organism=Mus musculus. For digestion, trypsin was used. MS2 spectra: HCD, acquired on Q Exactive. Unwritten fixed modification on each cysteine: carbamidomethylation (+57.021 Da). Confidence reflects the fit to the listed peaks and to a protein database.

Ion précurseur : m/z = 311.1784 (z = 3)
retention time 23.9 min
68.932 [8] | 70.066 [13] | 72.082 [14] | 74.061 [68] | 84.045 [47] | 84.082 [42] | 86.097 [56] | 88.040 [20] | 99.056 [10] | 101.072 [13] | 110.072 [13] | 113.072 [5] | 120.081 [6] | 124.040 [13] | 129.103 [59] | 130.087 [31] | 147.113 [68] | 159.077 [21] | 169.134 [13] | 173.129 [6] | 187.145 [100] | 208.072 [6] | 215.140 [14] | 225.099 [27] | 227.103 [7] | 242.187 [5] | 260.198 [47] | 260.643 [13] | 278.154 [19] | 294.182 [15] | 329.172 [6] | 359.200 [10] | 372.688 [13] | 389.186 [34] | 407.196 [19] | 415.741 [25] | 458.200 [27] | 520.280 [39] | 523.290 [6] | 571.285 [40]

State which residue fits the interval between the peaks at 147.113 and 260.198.
The step is 113.085; leucine or isoleucine (L/I) has residue mass 113.084 and matches it.

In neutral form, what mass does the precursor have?
It comes to 930.513 Da, via (m/z − 1.00728) × 3.

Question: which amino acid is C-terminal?
K (lysine).

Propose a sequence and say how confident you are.
TLREGDLK, probability 95%

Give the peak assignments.
74.061 (y1++), 84.045 (imm. E-H2O), 84.082 (imm. K-NH3), 86.097 (imm. L/I), 88.040 (imm. D), 129.103 (y1-H2O), 130.087 (y1-NH3), 147.113 (y1), 187.145 (a2), 215.140 (b2), 242.187 (y2-H2O), 260.198 (y2), 359.200 (y6++), 415.741 (y7++), 458.200 (internal REGD)

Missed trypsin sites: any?
Missed after R3; count 1.

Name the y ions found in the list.
y1, y2, y6 and y7.

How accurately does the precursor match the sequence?
Compared with the calculated m/z (311.1784), the error amounts to -0.1 ppm.

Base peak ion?
The m/z 187.145 peak is a2, meaning the first 2 residues (TL), charge 1+, minus CO.